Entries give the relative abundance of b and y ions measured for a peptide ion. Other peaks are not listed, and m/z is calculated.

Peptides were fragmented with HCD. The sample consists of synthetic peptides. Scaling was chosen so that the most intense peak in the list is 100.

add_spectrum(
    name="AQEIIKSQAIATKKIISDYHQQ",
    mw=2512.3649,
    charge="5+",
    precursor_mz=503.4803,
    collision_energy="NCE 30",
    peak_list={147.0764: (75, "y1"), 200.1030: (100, "b2"), 275.1350: (19, "y2"), 329.1456: (28, "b3"), 412.1939: (18, "y3"), 442.2296: (14, "b4"), 449.7533: (5, "b8^2"), 477.9245: (6, "y12^3"), 485.2718: (8, "b9^2"), 515.6192: (8, "y13^3"), 539.2983: (10, "y14^3"), 555.3137: (6, "b5"), 575.2573: (19, "y4"), 610.9951: (7, "y16^3"), 630.3408: (14, "y10^2"), 653.6935: (26, "y17^3"), 680.8646: (27, "y11^2"), 690.2842: (14, "y5"), 691.3881: (26, "y18^3"), 716.3832: (57, "y12^2"), 729.0828: (10, "y19^3"), 770.4407: (22, "b7"), 772.9252: (19, "y13^2"), 777.3162: (35, "y6"), 808.4437: (10, "y14^2"), 890.4003: (16, "y7"), 915.9891: (13, "y16^2"), 1003.4843: (12, "y8")}
)

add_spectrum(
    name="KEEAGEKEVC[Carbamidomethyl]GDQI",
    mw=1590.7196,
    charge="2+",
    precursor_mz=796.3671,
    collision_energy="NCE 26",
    peak_list={258.1448: (10, "b2"), 260.1605: (27, "y2"), 375.1874: (4, "y3"), 387.1874: (16, "b3"), 432.2089: (7, "y4"), 458.2245: (10, "b4"), 515.2460: (4, "b5"), 580.7662: (7, "b10^2"), 592.2396: (34, "y5"), 609.2770: (6, "b11^2"), 644.2886: (27, "b6"), 666.7905: (69, "b12^2"), 691.3079: (11, "y6"), 730.8198: (100, "b13^2"), 732.3196: (2, "y13^2"), 772.3835: (18, "b7"), 820.3505: (7, "y7"), 901.4261: (15, "b8"), 948.4455: (12, "y8"), 1000.4946: (38, "b9"), 1077.4882: (3, "y9"), 1134.5095: (13, "y10"), 1160.5253: (14, "b10"), 1205.5466: (11, "y11"), 1217.5466: (5, "b11"), 1332.5736: (19, "b12"), 1334.5892: (11, "y12"), 1463.6318: (4, "y13")}
)

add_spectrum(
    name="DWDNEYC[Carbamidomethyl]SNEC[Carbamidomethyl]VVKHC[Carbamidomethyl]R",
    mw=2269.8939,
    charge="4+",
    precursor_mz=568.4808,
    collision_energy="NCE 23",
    peak_list={175.1190: (1, "y1"), 302.1135: (16, "b2"), 335.1496: (1, "y2"), 401.1903: (2, "y9^3"), 417.1405: (4, "b3"), 430.2010: (5, "y10^3"), 472.2085: (3, "y3"), 479.7391: (3, "y7^2"), 483.5446: (19, "y11^3"), 531.1834: (5, "b4"), 537.8990: (12, "y12^3"), 544.2604: (8, "y8^2"), 600.3035: (1, "y4"), 601.2819: (20, "y9^2"), 618.9275: (4, "y14^3"), 644.7979: (100, "y10^2"), 657.2698: (20, "y15^3"), 660.2260: (45, "b5"), 724.8132: (90, "y11^2"), 806.3448: (14, "y12^2"), 823.2893: (8, "b6"), 870.8661: (3, "y13^2")}
)

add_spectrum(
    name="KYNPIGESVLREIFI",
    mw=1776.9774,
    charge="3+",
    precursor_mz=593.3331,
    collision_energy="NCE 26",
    peak_list={132.1019: (30, "y1"), 279.1703: (35, "y2"), 308.6763: (2, "b5^2"), 406.2085: (6, "b3"), 445.2243: (2, "b8^2"), 503.2613: (5, "b4"), 616.3453: (5, "b5"), 629.3511: (4, "b11^2"), 673.3668: (3, "b6"), 677.3981: (6, "y5"), 693.8724: (34, "b12^2"), 750.4145: (100, "b13^2"), 790.4822: (17, "y6"), 802.4094: (5, "b7"), 823.9487: (84, "b14^2"), 889.4414: (4, "b8"), 976.5826: (3, "y8"), 988.5098: (2, "b9"), 1162.6466: (4, "y10")}
)

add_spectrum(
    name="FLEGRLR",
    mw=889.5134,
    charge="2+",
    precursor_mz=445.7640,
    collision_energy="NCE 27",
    peak_list={175.1190: (47, "y1"), 251.1664: (100, "y4^2"), 261.1598: (49, "b2"), 288.2030: (9, "y2"), 315.6877: (18, "y5^2"), 372.2298: (38, "y6^2"), 390.2024: (4, "b3"), 444.3041: (2, "y3"), 501.3256: (20, "y4"), 603.3250: (19, "b5"), 630.3682: (46, "y5"), 716.4090: (16, "b6"), 743.4523: (9, "y6")}
)

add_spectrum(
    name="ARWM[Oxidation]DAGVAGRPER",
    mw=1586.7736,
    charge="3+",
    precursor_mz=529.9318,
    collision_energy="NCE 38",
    peak_list={175.1190: (48, "y1"), 228.1455: (12, "b2"), 304.1616: (3, "y2"), 307.6721: (3, "y5^2"), 338.6472: (3, "b5^2"), 343.1906: (5, "y6^2"), 392.7249: (4, "y7^2"), 401.2143: (27, "y3"), 421.2356: (7, "y8^2"), 456.7541: (100, "y9^2"), 514.2676: (18, "y10^2"), 561.2602: (7, "b4"), 587.7853: (4, "y11^2"), 594.2905: (2, "b11^2"), 676.2872: (11, "b5"), 680.8250: (5, "y12^2"), 685.3740: (9, "y6"), 707.3383: (4, "b13^2"), 804.3458: (12, "b7"), 903.4141: (4, "b8")}
)

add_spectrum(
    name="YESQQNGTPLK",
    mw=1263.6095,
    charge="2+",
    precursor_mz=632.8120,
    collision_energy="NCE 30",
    peak_list={147.1128: (26, "y1"), 260.1969: (5, "y2"), 293.1132: (51, "b2"), 357.2496: (51, "y3"), 380.1452: (6, "b3"), 486.7591: (8, "y9^2"), 515.3188: (8, "y5"), 629.3617: (19, "y6"), 757.4203: (24, "y7"), 885.4789: (6, "y8"), 972.5109: (100, "y9"), 1101.5535: (9, "y10")}
)